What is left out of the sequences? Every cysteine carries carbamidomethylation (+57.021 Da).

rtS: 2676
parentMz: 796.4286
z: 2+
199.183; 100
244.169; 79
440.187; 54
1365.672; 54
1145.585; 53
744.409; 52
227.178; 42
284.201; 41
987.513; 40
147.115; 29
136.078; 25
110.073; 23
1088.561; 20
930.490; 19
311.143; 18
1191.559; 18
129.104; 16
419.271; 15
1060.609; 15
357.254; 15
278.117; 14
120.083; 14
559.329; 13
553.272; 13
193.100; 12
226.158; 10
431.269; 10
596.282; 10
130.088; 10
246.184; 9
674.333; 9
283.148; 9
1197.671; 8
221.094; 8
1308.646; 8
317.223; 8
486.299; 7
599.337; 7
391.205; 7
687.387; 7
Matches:
1. IIGYGTGWGQQNAVK (confidence 99%)
Molecular formula: C72H110N20O21; Calculated monoisotopic mass: 1590.8154 Da; Error: +17.1 ppm; Share of listed intensity explained: 66%; Bond coverage: 13 of 14; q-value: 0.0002; From protein: MurR/RpiR family transcriptional regulator (RAK27_01590, A0AAW9K0N9); Residues: 116-130; Residues the ladder does not order: none
Interpreted peaks: {"y1": 147.115, "y2": 246.184, "y3": 317.223, "y4": 431.269, "y5": 559.329, "y6": 687.387, "y7": 744.409, "y8": 930.490, "y9": 987.513, "y10": 1088.561, "y11": 1145.585, "y12": 1308.646, "y13": 1365.672, "b2": 227.178, "b3": 284.201, "y1-H2O": 129.104, "y1-NH3": 130.088, "y13-H2O^2+": 674.333, "a2": 199.183, "internal-GY-CO": 193.100, "internal-GY": 221.094, "internal-GYG": 278.117, "internal-IGYG": 391.205, "immonium Y": 136.078}

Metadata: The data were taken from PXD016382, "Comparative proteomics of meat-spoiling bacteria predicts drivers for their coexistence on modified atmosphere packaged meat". Sample conditions: material: bacterial cells; medium: meat simulation medium; time: exponential growth phase. Proteins were digested with trypsin. Mass spectrometer: Q Exactive HF-X. Fragmentation method: HCD.